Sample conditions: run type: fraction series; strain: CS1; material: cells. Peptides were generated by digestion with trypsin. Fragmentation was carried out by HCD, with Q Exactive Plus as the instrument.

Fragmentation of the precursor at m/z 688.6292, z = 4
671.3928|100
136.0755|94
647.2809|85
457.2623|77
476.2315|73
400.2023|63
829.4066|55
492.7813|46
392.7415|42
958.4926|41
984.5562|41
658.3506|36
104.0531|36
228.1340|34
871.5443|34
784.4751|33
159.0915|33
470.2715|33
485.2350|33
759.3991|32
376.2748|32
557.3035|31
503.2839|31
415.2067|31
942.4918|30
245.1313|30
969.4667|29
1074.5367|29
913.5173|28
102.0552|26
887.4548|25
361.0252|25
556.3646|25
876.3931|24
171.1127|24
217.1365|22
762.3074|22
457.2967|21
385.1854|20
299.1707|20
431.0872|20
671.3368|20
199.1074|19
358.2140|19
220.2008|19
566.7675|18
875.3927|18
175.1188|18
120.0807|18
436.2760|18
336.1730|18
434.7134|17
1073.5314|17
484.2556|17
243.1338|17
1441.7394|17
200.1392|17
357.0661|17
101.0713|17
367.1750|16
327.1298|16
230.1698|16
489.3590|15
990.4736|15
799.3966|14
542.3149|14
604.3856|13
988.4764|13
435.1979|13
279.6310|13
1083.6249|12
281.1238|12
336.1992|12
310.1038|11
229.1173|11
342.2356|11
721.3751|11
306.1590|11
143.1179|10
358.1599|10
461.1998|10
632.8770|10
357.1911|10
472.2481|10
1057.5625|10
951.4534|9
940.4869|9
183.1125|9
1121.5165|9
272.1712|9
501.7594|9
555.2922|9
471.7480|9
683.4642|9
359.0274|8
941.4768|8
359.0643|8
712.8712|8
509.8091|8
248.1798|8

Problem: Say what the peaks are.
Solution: y1 (175.1188); y2 (272.1712); y4 (470.2715); y5 (557.3035); y6 (658.3506); y7 (759.3991); y8 (887.4548); y9 (958.4926); y10 (1057.5625); y13 (1441.7394); y13(2+) (721.3751); b3 (457.2967); b4 (556.3646); b5 (671.3928); b6 (784.4751); b7 (913.5173); b8 (984.5562); b9 (1083.6249); y9-H2O (940.4869); int(AVQ) (299.1707); int(WVA) (357.1911); int(DLE) (358.1599); int(PTW-H2O) (367.1750); int(PTW) (385.1854); int(VPTW) (484.2556); int(PTWVA) (555.2922); imm Q (101.0713); imm E (102.0552); imm W (159.0915); cleaved tag (230.1698)

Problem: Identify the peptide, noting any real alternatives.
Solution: {"[TMT6plex]-GAVVDLEAVQVPTWVAQTTSPTPR": 0.99}

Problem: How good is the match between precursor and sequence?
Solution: Against the calculated m/z of 688.6274, the error is +2.6 ppm.

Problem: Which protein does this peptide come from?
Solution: Tetratricopeptide repeat-containing protein (E8L03_17825, A0ABX6NLT9), residues 70 to 93; number of other genes with the same peptide: 1.

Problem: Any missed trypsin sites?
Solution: Zero.